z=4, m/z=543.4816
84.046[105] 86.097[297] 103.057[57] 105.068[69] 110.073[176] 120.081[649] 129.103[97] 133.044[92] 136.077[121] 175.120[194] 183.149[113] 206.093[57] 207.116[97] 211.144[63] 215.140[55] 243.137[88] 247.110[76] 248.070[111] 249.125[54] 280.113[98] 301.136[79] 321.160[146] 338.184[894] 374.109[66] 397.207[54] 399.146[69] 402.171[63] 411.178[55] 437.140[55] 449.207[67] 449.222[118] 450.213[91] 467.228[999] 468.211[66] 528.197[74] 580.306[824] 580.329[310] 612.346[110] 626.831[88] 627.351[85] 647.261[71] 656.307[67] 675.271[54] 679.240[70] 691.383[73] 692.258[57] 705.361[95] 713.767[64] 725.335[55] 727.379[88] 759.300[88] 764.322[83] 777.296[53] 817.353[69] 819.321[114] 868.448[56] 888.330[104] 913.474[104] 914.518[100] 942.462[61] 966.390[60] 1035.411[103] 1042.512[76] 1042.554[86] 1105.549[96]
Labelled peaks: y1 +R = 175.120, y2 +Y = 338.184, y3 +E = 467.228, y4 +L = 580.306, y5 +F = 727.379, y7 +QS = 942.462, y8 +Y = 1105.549, b11++ = 679.240, y2-NH3 = 321.160, y3-H2O = 449.207, b4-H2O = 374.109, b12-H2O++ = 713.767, LE-CO internal = 215.140, LE internal = 243.137, SC[+57.0215] internal = 248.070, C[+57.0215]TH internal = 399.146, imm E-H2O = 84.046, imm L/I = 86.097, imm H = 110.073, imm F = 120.081, imm C(cam) = 133.044, imm Y = 136.077
Call: GSSC[+57.0215]FEC[+57.0215]THYQSFLEYR, 99%
Mods: carbamidomethylation on C4 and carbamidomethylation on C7
Elemental formula: C94H131N25O31S2
Calculated monoisotopic mass: 2169.8884 Da
Precursor error: +4.1 ppm
Intensity explained: 60%
Bonds covered: 8 of 16
Species: Homo sapiens
Measured neutral mass: 2169.897 Da
Residues the ladder does not order: G1-H9

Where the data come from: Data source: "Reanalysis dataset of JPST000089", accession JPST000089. The sample was obtained from Homo sapiens. The proteins were cleaved with trypsin. The instrument was TripleTOF 5600.